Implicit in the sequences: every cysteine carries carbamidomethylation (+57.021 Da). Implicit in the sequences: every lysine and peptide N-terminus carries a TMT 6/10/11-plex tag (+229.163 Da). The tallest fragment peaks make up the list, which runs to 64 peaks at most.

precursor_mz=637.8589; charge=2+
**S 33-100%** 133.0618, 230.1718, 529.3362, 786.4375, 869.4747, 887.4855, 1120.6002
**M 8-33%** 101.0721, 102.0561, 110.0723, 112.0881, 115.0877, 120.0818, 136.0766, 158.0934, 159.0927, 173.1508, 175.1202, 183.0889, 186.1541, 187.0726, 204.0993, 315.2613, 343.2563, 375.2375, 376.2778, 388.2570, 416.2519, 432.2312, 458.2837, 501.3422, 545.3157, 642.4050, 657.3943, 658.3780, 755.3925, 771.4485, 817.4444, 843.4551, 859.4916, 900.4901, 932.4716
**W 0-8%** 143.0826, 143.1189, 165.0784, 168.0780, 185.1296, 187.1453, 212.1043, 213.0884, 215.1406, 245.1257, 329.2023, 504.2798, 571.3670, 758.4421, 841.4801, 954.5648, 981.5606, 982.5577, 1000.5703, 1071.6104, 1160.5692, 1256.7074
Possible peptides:
1) IDIAEELSR, very strong
Monoisotopic mass: 1273.7081 Da
Backbone bonds with an ion: 7 of 8
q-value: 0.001
Source protein: Stress-induced protein (H16_A0952, Q0KD24)
Residues: 236-244
Organism: Cupriavidus necator
Observed mass: 1273.703 Da
Stretches of unproven order: L7-S8
Peak labels: 175.1202 = y1 | 375.2375 = y3 | 504.2798 = y4 | 817.4444 = y7 | 932.4716 = y8 | 343.2563 = b1 | 458.2837 = b2 | 571.3670 = b3 | 642.4050 = b4 | 771.4485 = b5 | 900.4901 = b6 | 158.0934 = y1-NH3 | 245.1257 = y2-NH3 | 315.2613 = a1 | 102.0561 = immonium E | 112.0881 = immonium R-NH3 | 230.1718 = cleaved tag

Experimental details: Organism(s): Cupriavidus necator H16. Sample details: strain: H16; material: cells. Protease used: trypsin. Measured on Q Exactive. The peak lists were processed by MaxQuant, which moves fragments of known charge to their 1+ m/z.